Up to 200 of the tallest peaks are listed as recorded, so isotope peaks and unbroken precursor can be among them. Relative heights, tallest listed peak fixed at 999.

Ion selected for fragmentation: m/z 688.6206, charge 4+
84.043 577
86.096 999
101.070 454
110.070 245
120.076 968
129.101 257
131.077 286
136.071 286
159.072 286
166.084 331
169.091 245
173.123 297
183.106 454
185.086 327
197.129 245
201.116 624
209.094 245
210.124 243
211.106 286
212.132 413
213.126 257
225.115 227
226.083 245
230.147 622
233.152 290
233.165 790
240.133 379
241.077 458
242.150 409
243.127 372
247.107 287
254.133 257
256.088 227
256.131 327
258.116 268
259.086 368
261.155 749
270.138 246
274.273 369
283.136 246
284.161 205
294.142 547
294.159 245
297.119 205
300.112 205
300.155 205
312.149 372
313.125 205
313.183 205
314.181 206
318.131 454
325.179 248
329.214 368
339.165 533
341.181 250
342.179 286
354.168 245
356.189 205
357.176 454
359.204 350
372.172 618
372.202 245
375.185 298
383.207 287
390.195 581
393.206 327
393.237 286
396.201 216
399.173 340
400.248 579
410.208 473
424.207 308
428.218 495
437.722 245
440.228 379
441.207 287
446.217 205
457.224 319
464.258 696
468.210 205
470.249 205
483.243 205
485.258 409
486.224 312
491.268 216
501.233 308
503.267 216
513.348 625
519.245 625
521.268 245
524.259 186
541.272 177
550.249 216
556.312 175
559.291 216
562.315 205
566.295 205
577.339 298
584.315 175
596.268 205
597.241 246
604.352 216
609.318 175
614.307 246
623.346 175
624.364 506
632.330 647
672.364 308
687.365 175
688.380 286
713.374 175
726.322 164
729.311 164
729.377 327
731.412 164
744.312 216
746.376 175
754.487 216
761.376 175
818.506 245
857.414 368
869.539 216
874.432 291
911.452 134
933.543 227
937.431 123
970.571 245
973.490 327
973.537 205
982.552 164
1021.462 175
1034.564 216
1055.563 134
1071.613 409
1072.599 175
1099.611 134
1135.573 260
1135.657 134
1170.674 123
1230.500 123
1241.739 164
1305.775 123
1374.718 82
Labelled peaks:
* 294.14 = y2 +M(ox)K
* 393.21 = y3 +V
* 464.26 = y4 +A
* 577.34 = y5 +L
* 818.51 = y7 +LQ
* 933.54 = y8 +D
* 1034.56 = y9 +T
* 1135.57 = y10 +T
* 261.16 = b2 +FL
* 390.20 = b3 +E
* 519.25 = b4 +E
* 632.33 = b5 +L
* 746.38 = b6 +N
* 874.43 = b7 +Q
* 973.49 = b8 +V
* 1072.60 = b9 +V
* 129.10 = y1-18
* 230.15 = y2-64
* 329.21 = y3-64
* 513.35 = y5-64
* 754.49 = y7-64
* 1071.61 = y10-64
* 559.29 = y10-18^2+
* 1170.67 = y11-64
* 609.32 = y11-17^2+
* 1374.72 = y13-18
* 372.20 = b3-18
* 501.23 = b4-18
* 614.31 = b5-18
* 857.41 = b7-17
* 1055.56 = b9-17
* 120.08 = a1
* 233.17 = a2
* 313.18 = internal-QLA
* 318.13 = internal-TTD
* 339.17 = internal-ELN-18
* 342.18 = internal-NQV
* 354.17 = internal-LEE-18
* 356.19 = internal-LNQ
* 357.18 = internal-ELN
* 372.17 = internal-LEE
* 375.19 = internal-SSIS
* 485.26 = internal-LEEL
* 486.22 = internal-EELN
* 84.04 = immonium E-18
* 86.10 = immonium L/I
* 101.07 = immonium Q
Match: FLEELNQVVSSISAVTTDLQLAVM(ox)K
Estimated probability: 99%
Molecular formula: C121H203N29O41S | Theoretical neutral mass: 2750.4412 Da | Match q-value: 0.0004 | Source protein: Sensor histidine kinase CheAY (cheAY, O25153) | Position in protein: 304-328 | Neutral mass: 2750.453 Da | Order taken from the database: F1-L2, S10-V15, L19-Q20, M24-K25

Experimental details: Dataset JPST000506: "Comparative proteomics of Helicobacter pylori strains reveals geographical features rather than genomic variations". Sample details: organism: Helicobacter pylori. Proteolysis: trypsin.